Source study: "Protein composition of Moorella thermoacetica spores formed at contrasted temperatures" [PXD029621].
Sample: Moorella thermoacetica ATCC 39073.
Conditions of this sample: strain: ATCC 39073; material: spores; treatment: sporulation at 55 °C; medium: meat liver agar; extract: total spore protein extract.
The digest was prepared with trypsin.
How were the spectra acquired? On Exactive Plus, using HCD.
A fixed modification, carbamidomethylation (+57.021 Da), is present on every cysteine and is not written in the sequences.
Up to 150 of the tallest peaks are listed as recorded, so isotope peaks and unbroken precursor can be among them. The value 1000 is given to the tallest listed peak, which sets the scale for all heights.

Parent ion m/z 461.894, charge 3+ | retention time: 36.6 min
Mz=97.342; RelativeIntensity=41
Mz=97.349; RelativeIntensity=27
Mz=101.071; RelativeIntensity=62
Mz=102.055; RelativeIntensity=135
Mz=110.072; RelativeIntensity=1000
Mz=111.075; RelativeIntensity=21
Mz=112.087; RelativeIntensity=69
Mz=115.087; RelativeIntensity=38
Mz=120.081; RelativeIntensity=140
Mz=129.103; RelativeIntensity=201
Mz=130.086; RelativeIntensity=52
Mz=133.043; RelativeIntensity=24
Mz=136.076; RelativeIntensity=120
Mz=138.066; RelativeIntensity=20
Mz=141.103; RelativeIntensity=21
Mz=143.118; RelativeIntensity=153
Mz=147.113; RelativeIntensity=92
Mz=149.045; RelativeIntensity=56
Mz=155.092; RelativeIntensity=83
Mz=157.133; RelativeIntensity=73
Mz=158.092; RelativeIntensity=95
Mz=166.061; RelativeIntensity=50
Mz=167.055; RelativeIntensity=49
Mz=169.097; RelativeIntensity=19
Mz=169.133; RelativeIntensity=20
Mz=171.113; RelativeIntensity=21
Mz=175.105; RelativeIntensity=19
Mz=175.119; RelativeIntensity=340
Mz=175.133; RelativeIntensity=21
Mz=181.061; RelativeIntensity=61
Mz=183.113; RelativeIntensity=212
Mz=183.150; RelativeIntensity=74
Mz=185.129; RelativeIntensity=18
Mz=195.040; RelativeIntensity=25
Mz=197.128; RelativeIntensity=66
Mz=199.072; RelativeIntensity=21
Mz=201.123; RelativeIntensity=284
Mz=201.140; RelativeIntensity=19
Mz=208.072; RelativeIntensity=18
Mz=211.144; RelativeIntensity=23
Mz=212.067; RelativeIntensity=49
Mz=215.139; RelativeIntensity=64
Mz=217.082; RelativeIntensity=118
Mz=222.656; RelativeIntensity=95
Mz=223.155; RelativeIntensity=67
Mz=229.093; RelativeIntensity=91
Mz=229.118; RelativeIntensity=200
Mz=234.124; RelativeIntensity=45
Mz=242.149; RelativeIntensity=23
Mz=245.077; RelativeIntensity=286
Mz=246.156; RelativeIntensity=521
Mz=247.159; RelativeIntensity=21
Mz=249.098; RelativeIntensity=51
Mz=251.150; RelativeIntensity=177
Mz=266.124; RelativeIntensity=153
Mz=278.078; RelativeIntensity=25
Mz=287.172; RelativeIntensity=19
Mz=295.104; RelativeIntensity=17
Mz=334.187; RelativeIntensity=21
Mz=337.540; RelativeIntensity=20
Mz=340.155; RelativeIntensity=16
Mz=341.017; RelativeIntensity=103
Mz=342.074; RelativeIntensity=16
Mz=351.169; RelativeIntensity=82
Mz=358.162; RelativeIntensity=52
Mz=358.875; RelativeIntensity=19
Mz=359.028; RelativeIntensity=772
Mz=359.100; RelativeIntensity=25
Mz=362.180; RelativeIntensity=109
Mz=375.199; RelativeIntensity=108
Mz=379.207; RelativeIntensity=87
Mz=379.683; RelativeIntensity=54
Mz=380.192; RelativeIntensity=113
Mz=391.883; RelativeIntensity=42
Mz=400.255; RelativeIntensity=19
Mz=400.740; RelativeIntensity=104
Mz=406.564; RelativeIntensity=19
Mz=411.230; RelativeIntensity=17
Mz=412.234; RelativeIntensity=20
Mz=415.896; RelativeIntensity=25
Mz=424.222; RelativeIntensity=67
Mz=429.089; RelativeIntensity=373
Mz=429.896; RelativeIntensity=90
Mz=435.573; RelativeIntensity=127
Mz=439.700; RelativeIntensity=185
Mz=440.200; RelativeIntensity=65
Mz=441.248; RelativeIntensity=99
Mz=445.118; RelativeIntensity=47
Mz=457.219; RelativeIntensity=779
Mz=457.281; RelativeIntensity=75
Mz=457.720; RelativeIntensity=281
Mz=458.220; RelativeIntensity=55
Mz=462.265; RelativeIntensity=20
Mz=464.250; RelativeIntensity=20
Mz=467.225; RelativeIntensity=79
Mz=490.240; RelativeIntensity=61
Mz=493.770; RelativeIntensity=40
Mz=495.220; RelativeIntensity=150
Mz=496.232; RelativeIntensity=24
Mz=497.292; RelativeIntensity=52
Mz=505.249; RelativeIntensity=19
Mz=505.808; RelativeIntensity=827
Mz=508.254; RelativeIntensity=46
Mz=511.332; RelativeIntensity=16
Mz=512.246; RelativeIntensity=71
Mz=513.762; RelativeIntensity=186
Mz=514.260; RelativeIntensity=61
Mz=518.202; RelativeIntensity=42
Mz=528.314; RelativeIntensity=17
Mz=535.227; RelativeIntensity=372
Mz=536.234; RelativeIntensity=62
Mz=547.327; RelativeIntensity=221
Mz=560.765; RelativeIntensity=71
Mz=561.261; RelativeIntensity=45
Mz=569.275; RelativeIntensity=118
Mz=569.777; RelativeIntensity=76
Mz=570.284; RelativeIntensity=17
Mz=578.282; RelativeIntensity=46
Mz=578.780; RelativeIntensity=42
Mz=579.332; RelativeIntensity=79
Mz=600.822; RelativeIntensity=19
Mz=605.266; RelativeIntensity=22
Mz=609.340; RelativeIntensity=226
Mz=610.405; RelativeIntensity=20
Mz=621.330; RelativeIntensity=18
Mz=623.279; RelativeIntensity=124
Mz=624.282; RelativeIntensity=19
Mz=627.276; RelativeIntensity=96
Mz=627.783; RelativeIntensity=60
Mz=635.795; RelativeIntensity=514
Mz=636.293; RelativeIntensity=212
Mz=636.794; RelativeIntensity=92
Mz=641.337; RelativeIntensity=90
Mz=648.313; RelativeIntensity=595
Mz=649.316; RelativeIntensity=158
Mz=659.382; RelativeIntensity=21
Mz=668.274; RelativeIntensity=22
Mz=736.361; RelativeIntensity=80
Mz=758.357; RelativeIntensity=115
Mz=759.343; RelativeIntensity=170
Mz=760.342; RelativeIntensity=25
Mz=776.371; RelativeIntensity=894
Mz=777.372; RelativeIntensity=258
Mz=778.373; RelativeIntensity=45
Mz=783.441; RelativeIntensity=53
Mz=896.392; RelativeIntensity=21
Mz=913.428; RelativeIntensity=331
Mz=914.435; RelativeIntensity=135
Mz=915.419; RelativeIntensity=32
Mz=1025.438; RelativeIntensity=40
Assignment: LDELHQLCEAR
Probability: 99%
Competing matches: none in contention
Modifications: only the fixed ones
Calculated monoisotopic mass: 1382.6612 Da
Intensity explained: 58%
Bond coverage: 10 of 10
Peak annotations:
m/z 175.119: y1 +R
m/z 246.156: y2 +A
m/z 375.199: y3 +E
m/z 535.227: y4 +C
m/z 648.313: y5 +L
m/z 776.371: y6 +Q
m/z 913.428: y7 +H
m/z 457.219: y7^2+
m/z 513.762: y8^2+ +L
m/z 578.282: y9^2+ +E
m/z 635.795: y10^2+ +D
m/z 229.118: b2 +LD
m/z 358.162: b3 +E
m/z 736.361: b6 +LHQ
m/z 158.092: y1-NH3
m/z 518.202: y4-NH3
m/z 758.357: y6-H2O
m/z 759.343: y6-NH3
m/z 379.683: y6-H2O^2+
m/z 569.275: y9-H2O^2+
m/z 496.232: b8-H2O^2+
m/z 201.123: a2
m/z 217.082: int. DE-CO
m/z 223.155: int. LH-CO
m/z 242.149: int. QL
m/z 245.077: int. DE
m/z 251.150: int. LH
m/z 266.124: int. HQ
m/z 362.180: int. ELH-H2O
m/z 379.207: int. LHQ
m/z 380.192: int. ELH
m/z 495.220: int. DELH
m/z 508.254: int. ELHQ
m/z 101.071: immonium Q
m/z 102.055: immonium E
m/z 110.072: immonium H
m/z 112.087: immonium R-NH3
m/z 133.043: immonium C(cam)
m/z 111.075: immonium H M+1
m/z 247.159: y2 M+1
m/z 457.720: y7^2+ M+1
m/z 458.220: y7^2+ M+2
m/z 514.260: y8^2+ M+1
m/z 536.234: y4 M+1
m/z 569.777: y9-H2O^2+ M+1
m/z 578.780: y9^2+ M+1
m/z 636.293: y10^2+ M+1
m/z 636.794: y10^2+ M+2
m/z 649.316: y5 M+1
m/z 760.342: y6-NH3 M+1
m/z 777.372: y6 M+1
m/z 778.373: y6 M+2
m/z 914.435: y7 M+1